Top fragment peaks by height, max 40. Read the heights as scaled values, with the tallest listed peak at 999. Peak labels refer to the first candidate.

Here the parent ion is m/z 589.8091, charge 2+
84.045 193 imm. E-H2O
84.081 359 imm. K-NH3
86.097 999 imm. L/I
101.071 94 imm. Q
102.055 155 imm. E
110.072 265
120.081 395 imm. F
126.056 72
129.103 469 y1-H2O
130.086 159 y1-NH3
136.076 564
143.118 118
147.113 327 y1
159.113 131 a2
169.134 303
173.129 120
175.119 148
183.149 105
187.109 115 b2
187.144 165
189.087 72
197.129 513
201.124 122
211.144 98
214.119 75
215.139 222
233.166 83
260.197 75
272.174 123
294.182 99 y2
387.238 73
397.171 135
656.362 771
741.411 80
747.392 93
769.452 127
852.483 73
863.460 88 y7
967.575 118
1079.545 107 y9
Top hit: VSEDLNQVFK 99%
Modifications: none
Intensity explained: 44%
Bond coverage: 5 of 9
Source protein: Cullin-5 (cul5a, F1REN0)
Residues: 502-511
Neutral mass: 1177.604 Da
Order not shown by the fragments: D4-V8

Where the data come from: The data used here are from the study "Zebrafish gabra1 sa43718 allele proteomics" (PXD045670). The sample is from Danio rerio. The sample: material: whole brain homogenate. Proteolysis: trypsin. The experiment used Q Exactive as its mass spectrometer.